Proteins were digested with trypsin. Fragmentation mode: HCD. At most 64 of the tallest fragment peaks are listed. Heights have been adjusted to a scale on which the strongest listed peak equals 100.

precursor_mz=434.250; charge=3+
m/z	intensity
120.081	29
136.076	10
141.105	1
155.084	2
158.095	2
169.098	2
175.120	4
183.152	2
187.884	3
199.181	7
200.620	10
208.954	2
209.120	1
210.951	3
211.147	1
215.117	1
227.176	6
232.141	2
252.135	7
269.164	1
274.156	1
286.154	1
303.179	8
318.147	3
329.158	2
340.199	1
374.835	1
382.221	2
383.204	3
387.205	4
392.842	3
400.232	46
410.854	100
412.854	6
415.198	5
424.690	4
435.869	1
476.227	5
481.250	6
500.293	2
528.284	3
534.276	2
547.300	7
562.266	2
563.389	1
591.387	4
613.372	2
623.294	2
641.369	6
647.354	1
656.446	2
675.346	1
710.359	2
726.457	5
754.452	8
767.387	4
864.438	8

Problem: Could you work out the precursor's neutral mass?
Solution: 1299.728 Da, found by subtracting 1.00728 from the m/z and multiplying the difference by 3.

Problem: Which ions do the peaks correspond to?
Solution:
y1 +R	175.120
y2 +G	232.141
y3 +A	303.179
y4 +P	400.232
y4++	200.620
y5 +F	547.300
y5++	274.156
y6 +Y	710.359
y7 +G	767.387
y8 +P	864.438
y9++ +P	481.250
b2 +LL	227.176
b6	591.387
b7 +Y	754.452
y1-NH3	158.095
y2-NH3	215.117
y3-NH3	286.154
y4-H2O	382.221
y4-NH3	383.204
a2	199.181
a7	726.457
PA-CO internal	141.105
PG internal	155.084
PA internal	169.098
LP internal	211.147
PPG internal	252.135
PGY internal	318.147
PPGY internal	415.198
PPGYF internal	562.266
imm F	120.081
imm Y	136.076

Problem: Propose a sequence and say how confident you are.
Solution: LLLPPGYFPAGR
Assignment confidence: high, 90%
Next best: nothing close

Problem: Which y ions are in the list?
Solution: y1, y2, y3, y4, y5, y6, y7, y8 and y9.

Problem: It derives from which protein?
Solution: Innate immunity activator protein (INAVA, Q3KP66), residues 510 to 521.

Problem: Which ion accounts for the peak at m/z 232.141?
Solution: The ion at m/z 232.141 is y2, corresponding to the last 2 residues (GR), charge 1+.